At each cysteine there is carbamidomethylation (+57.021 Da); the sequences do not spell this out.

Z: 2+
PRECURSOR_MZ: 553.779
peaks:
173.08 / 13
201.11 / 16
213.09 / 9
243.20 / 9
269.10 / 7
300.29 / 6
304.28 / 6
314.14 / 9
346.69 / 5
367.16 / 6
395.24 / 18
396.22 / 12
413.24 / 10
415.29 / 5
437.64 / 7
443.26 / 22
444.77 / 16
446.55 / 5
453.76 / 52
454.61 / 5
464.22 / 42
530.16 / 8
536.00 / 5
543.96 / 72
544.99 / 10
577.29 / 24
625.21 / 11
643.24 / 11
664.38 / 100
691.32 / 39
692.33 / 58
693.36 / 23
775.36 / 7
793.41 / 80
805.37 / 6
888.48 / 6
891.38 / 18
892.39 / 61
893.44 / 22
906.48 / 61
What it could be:
1. SLLESLCER, probability 99%
Modifications: only the fixed ones
Theoretical neutral mass: 1105.5438 Da
Share of listed intensity explained: 53%
Bonds covered: 6 of 8
Neutral mass: 1105.543 Da
Residues the ladder does not order: S1-L2, E8-R9
Labelled peaks: [(304.28, "y2"), (464.22, "y3"), (577.29, "y4"), (664.38, "y5"), (793.41, "y6"), (906.48, "y7"), (453.76, "y7++"), (201.11, "b2"), (314.14, "b3"), (443.26, "b4"), (530.16, "b5"), (643.24, "b6"), (775.36, "y6-H2O"), (888.48, "y7-H2O"), (444.77, "y7-H2O++"), (173.08, "a2"), (415.29, "a4")]

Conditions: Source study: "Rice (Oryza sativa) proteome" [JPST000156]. This one is from Oryza sativa. The sample: material: undifferentiated cultured cells; extract: tryptic digest. The proteins had been digested by trypsin. Recorded on LTQ Orbitrap. Fragments were measured at unit resolution, so match them within 0.5 m/z.